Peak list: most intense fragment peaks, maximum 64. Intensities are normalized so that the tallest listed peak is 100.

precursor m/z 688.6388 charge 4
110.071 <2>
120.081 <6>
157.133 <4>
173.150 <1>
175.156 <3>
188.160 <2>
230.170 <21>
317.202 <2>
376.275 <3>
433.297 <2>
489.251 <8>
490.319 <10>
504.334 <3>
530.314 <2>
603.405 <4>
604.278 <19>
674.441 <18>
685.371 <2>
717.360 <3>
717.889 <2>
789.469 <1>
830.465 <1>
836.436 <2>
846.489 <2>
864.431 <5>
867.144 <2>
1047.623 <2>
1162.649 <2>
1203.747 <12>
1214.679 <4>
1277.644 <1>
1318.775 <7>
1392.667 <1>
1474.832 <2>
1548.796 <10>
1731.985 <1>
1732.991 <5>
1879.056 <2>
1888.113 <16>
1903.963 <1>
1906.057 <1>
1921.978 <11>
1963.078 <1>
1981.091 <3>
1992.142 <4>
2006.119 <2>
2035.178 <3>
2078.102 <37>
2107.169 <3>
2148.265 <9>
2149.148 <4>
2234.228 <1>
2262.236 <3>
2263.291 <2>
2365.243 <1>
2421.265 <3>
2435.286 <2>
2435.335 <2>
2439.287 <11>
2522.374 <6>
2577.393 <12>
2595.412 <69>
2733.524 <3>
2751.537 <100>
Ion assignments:
y1 +K(tmt) 376.275
y2 +G 433.297
y3 +G 490.319
y4 +I 603.405
y5 +A 674.441
y6 +N(deam) 789.469
y7 +G 846.489
y8 +K(tmt) 1203.747
y9 +D 1318.775
y12 +PK(tmt)D 1888.113
y13 +F 2035.178
y14 +L 2148.265
y15 +D 2263.291
y17 +GD 2435.335
b1 +(tmt)-S 317.202
b3 +GD 489.251
b4 +D 604.278
b5 +L 717.360
b6 +F 864.431
b10 1548.796
b11 +K(tmt) 1906.057
b12 +G 1963.078
b13 +N(deam) 2078.102
b14 +A 2149.148
b15 +I 2262.236
a6 836.436
a15 2234.228
precursor 2751.537
internal DK(tmt)G 530.314
internal PK(tmt)DD 685.371
Imm-F 120.081
whole tag 230.170
Likeliest peptide: (tmt)-SGDDLFPK(tmt)DDK(tmt)GN(deam)AIGGK(tmt)
Match confidence: confident
Other candidates: n/a
Mods: a TMT 6/10/11-plex tag on the N-terminus, a TMT 6/10/11-plex tag on K8, a TMT 6/10/11-plex tag on K11, deamidation on N13 and a TMT 6/10/11-plex tag on K18
Mass error: -0.0 ppm
Intensity explained: 65%
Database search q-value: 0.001
Protein: Aldo-keto reductase family 1 member B10 (AKR1B10, O60218)

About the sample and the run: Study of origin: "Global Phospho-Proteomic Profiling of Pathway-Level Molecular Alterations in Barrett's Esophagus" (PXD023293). Sample species: Homo sapiens. Recorded for this sample: material: esophageal biopsy; multiplexed: Barrett's esophagus, paired adjacent normal and non-Barrett's control biopsies. The digestion used trypsin. Instrument = Q Exactive HF-X. Multiply charged fragments may be listed at their singly charged m/z, since the data were charge-deconvoluted.